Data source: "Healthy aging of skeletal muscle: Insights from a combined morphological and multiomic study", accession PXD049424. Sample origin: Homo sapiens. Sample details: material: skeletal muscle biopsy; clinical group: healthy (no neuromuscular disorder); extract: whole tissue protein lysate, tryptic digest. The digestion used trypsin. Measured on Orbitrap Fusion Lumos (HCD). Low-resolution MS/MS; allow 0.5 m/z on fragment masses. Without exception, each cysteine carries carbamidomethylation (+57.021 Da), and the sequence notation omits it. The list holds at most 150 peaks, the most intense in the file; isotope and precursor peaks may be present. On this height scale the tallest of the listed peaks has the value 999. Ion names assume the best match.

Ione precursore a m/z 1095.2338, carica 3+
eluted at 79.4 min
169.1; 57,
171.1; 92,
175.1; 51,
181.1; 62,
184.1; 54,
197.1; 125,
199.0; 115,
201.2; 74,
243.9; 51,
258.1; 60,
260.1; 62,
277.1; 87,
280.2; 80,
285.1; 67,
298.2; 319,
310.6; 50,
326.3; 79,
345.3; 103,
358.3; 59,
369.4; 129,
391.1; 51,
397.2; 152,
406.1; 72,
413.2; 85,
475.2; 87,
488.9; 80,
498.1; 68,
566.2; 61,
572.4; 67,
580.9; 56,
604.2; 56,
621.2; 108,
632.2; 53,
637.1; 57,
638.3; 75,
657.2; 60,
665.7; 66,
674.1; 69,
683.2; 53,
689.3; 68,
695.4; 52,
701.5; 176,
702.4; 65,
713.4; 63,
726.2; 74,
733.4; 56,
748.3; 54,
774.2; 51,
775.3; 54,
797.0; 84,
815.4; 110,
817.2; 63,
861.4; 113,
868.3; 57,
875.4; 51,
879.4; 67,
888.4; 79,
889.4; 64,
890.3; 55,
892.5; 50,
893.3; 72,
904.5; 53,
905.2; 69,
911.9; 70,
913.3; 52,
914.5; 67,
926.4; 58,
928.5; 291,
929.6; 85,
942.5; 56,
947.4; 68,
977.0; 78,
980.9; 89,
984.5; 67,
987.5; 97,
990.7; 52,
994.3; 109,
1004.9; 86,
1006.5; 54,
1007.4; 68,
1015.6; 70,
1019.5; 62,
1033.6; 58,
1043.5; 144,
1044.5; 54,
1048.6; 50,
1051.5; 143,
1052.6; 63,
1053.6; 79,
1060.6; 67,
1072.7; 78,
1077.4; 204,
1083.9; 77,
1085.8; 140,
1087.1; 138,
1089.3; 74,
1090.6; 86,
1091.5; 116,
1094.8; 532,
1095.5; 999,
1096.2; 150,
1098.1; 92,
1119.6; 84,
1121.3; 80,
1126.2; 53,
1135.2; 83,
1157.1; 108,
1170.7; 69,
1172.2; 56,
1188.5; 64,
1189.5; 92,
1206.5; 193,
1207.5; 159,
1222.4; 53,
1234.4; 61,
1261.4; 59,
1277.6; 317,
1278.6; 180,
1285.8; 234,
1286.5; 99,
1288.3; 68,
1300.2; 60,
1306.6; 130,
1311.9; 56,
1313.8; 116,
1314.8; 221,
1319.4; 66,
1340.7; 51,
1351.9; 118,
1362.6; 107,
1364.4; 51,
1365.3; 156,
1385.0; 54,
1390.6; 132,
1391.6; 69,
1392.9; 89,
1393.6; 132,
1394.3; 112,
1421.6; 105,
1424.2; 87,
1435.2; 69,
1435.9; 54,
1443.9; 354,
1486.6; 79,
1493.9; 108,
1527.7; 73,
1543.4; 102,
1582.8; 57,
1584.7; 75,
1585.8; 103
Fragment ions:
y_1 +R 175.1
y_3 +GL 345.3
y_6 +AST 604.2
y_7 +P 701.5
y_8 +N 815.4
y_9 +L 928.5
y_10 +D 1043.5
y_11 +Y 1206.5
y_12 +A 1277.6
y_13 +L 1390.6
y_14 +H 1527.7
y_15 +G 1584.7
y_19²⁺ 1006.5
y_24²⁺ 1285.8
y_27²⁺ +GTG 1393.6
y_28²⁺ +T 1443.9
b_2 +TP 199.0
b_3 +V 298.2
b_4 +V 397.2
b_8 713.4
y_11-H2O 1188.5
y_11-NH3 1189.5
b_2-H2O 181.1
a_2 171.1
y_7 M+1 702.4
y_9 M+1 929.6
y_10 M+1 1044.5
y_11 M+1 1207.5
y_12 M+1 1278.6
y_13 M+1 1391.6
Potential peptides:
1) TPVVTGTGPNFSLGELQGHLAYDLNPASTGLR as its M+1 isotope (0.60)
2) TPVVTGTGPNFSLGELQ(+0.98)GHLAYDLNPASTGLR (0.20)
3) TPVVTGTGPN(+0.98)FSLGELQGHLAYDLNPASTGLR (0.10)
Species: Homo sapiens